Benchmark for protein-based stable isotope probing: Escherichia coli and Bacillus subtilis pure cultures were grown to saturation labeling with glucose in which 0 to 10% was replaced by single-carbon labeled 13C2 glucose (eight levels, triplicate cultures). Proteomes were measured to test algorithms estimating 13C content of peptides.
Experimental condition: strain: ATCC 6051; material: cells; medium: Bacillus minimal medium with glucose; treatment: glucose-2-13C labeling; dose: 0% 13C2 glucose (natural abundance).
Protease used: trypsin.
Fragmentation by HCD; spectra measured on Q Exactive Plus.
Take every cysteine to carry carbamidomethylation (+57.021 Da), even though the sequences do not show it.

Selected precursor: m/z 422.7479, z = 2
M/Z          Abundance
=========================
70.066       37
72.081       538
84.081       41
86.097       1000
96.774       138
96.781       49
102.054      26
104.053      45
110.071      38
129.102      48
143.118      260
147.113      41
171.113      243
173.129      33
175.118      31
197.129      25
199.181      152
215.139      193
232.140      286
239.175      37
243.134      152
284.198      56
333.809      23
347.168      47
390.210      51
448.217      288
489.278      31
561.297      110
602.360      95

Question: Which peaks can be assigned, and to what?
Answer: 72.081 = imm V | 86.097 = imm L/I | 143.118 = a2 | 171.113 = b2 | 175.118 = y1 | 197.129 = IT-H2O internal | 215.139 = IT internal | 232.140 = y2 | 284.198 = b3 | 347.168 = y3 | 448.217 = y4 | 561.297 = y5

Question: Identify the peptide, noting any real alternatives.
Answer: VALITDGR (very high)

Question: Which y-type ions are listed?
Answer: y1, y2, y3, y4 and y5.

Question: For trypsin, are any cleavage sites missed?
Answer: Zero missed sites.

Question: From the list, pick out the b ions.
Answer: b2 and b3.

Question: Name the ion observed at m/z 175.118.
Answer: The m/z 175.118 peak is y1, meaning the last residue (R), charge 1+.